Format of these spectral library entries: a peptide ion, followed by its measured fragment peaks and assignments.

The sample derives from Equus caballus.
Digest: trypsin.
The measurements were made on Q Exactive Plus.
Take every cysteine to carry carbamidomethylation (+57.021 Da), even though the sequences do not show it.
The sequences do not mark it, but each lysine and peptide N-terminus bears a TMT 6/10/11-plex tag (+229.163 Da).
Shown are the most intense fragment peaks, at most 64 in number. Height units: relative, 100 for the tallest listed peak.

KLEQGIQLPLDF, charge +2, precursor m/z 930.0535
```
101.0713 <8> "imm Q",
103.0391 <9>,
110.0714 <8>,
120.0806 <13> "imm F",
133.0435 <19>,
133.0857 <14>,
136.0751 <16>,
138.0547 <19>,
159.0912 <8>,
167.0807 <12>,
169.1338 <7>,
173.1280 <9>,
183.1487 <41>,
185.0917 <7>,
186.0751 <7>,
201.1229 <8>,
204.0857 <12>,
211.1433 <26>,
227.1020 <9>,
229.1187 <6>,
230.1698 <44> "cleaved tag",
247.1104 <60>,
248.1804 <10>,
281.1119 <7> "y2+",
284.1594 <10>,
326.1701 <31> "PLD internal",
329.2374 <7>,
342.1291 <57>,
376.2749 <8>,
383.2264 <8>,
415.2776 <9>,
455.2134 <9>,
479.3079 <7>,
491.2497 <26> "y4+",
502.1558 <17>,
507.8226 <33>,
526.2408 <7>,
550.3645 <24>,
564.3625 <40> "b6++",
572.8765 <9>,
601.3081 <16>,
614.3913 <18>,
628.2925 <8>,
628.3906 <100> "b7++",
674.3500 <14>,
684.9333 <31> "b8++",
686.3975 <11>,
714.3969 <36>,
745.3903 <9>,
843.4162 <6>,
873.4337 <12>,
874.4280 <65>,
957.6022 <7> "b4+",
1014.6160 <11>,
1031.5077 <17>,
1099.6935 <7>,
1127.6993 <13>,
1144.5862 <13>,
1215.5486 <26>,
1216.5261 <13>,
1255.7742 <24> "b7+",
1368.8259 <14>,
1399.6517 <11>,
1499.7184 <9>
```
How sure: 0.99

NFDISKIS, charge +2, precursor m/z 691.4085
```
110.0713 <8>,
120.0808 <6> "imm F",
133.0431 <3>,
136.0753 <6>,
157.1327 <3>,
173.1493 <6>,
175.1558 <8>,
188.1592 <11>,
229.1674 <3>,
230.1698 <100> "cleaved tag",
248.1803 <6>,
273.2122 <4>,
301.2073 <5>,
315.2594 <8>,
316.2182 <5> "a1+",
317.2009 <4>,
329.2379 <3>,
343.2532 <15>,
344.2130 <15> "b1+",
376.2753 <8>,
446.2556 <3>,
459.2897 <3>,
463.2996 <5>,
491.2803 <4> "b2+",
503.2833 <3>,
505.3195 <3>,
558.3765 <3> "y3-H2O+",
568.3464 <4>,
576.3907 <5> "y3+",
578.3199 <4>,
579.2955 <9>,
582.3447 <14> "b6++",
606.3071 <31> "b3+",
624.8887 <6>,
638.8859 <8> "b7++",
647.8917 <4>,
650.3961 <21>,
650.8965 <22>,
663.4243 <7> "y4+",
673.4024 <3>,
682.4031 <5> "precursor-H2O++",
682.8961 <11> "precursor-NH3++",
689.4770 <4>,
694.3220 <5>,
719.3927 <7> "b4+",
776.5055 <12> "y5+",
777.5208 <3>,
804.5038 <5>,
806.4246 <4> "b5+",
807.4160 <3>,
823.4551 <4>,
891.5416 <4> "y6+",
989.5468 <4>,
1006.5479 <4>,
1007.5580 <7>,
1038.6052 <4> "y7+",
1092.6326 <3>,
1119.6359 <3>,
1120.6437 <6>,
1143.6445 <3>,
1152.6429 <5>,
1207.6605 <4>,
1224.6826 <13>,
1225.6831 <26>
```
How sure: 0.99